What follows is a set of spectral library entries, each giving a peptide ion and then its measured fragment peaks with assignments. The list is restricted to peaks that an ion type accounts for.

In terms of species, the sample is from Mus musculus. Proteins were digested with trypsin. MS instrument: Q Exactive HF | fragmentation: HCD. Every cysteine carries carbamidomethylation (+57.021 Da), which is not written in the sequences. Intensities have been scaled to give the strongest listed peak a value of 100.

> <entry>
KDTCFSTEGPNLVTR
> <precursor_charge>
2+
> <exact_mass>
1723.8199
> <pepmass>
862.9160
175.119 : 21% [y(1)]
226.118 : 20% [b(2)-H2O]
227.103 : 9% [b(2)-NH3]
244.130 : 28% [b(2)]
259.140 : 5% [y(2)-NH3]
262.086 : 12% [internal-TC]
276.167 : 20% [y(2)]
308.107 : 4% [internal-CF]
327.165 : 6% [b(3)-H2O]
345.176 : 15% [b(3)]
359.102 : 6% [internal-DTC-H2O]
375.235 : 17% [y(3)]
377.112 : 7% [internal-DTC]
409.152 : 4% [internal-TCF]
488.182 : 4% [b(4)-NH3]
488.318 : 6% [y(4)]
505.207 : 11% [b(4)]
624.280 : 11% [a(5)]
634.265 : 5% [b(5)-H2O]
635.254 : 4% [b(5)-NH3]
652.275 : 16% [b(5)]
699.416 : 24% [y(6)]
721.292 : 3% [b(6)-H2O]
756.436 : 90% [y(7)]
840.355 : 7% [b(7)]
853.913 : 30% [parent-H2O++]
854.410 : 43% [parent-NH3++]
885.479 : 39% [y(8)]
951.380 : 6% [b(8)-H2O]
986.526 : 47% [y(9)]
1026.414 : 7% [b(9)]
1055.547 : 6% [y(10)-H2O]
1073.559 : 100% [y(10)]
1220.628 : 63% [y(11)]
1237.517 : 4% [b(11)]
1350.601 : 5% [b(12)]
1380.658 : 31% [y(12)]
1463.689 : 4% [y(13)-H2O]
1481.704 : 39% [y(13)]
1579.716 : 4% [y(14)-NH3]
1596.733 : 40% [y(14)]
Certainty: near certain

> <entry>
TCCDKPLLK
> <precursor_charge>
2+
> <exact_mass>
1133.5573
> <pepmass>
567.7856
147.113 : 76% [y(1)]
211.144 : 12% [internal-PL]
234.090 : 24% [a(2)]
260.197 : 31% [y(2)]
262.086 : 62% [b(2)]
276.064 : 26% [internal-CD]
321.068 : 6% [internal-CC]
324.227 : 14% [internal-PLL]
404.159 : 10% [internal-CDK]
422.116 : 7% [b(3)]
437.248 : 15% [y(7)++]
452.324 : 9% [y(4)-H2O]
470.334 : 62% [y(4)]
508.257 : 8% [y(8)-H2O++]
508.752 : 12% [y(8)-NH3++]
517.261 : 71% [y(8)++]
537.147 : 15% [b(4)]
558.783 : 9% [parent-H2O++]
598.427 : 30% [y(5)]
665.238 : 6% [b(5)]
713.457 : 29% [y(6)]
855.476 : 10% [y(7)-H2O]
873.486 : 100% [y(7)]
875.368 : 19% [b(7)]
988.467 : 14% [b(8)]
1033.524 : 11% [y(8)]
Certainty: near certain

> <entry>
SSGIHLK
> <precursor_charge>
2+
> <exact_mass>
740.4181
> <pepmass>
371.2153
145.060 : 4% [internal-SG]
147.076 : 100% [a(2)]
147.113 : 22% [y(1)]
157.061 : 10% [b(2)-H2O]
175.071 : 42% [b(2)]
214.082 : 12% [b(3)-H2O]
223.155 : 12% [internal-IH-CO]
232.092 : 4% [b(3)]
242.185 : 3% [y(2)-H2O]
251.150 : 34% [internal-IH]
255.673 : 2% [y(4)++]
260.197 : 21% [y(2)]
284.185 : 10% [y(5)++]
308.172 : 61% [internal-GIH]
318.695 : 5% [y(6)-H2O++]
327.700 : 37% [y(6)++]
362.211 : 6% [parent-H2O++]
364.234 : 5% [internal-IHL]
379.245 : 4% [y(3)-H2O]
395.204 : 21% [internal-SGIH]
397.255 : 47% [y(3)]
421.255 : 24% [internal-GIHL]
454.240 : 4% [a(5)]
464.221 : 3% [b(5)-H2O]
482.235 : 7% [b(5)]
510.340 : 13% [y(4)]
567.361 : 98% [y(5)]
595.325 : 3% [b(6)]
636.382 : 5% [y(6)-H2O]
654.393 : 59% [y(6)]
Certainty: near certain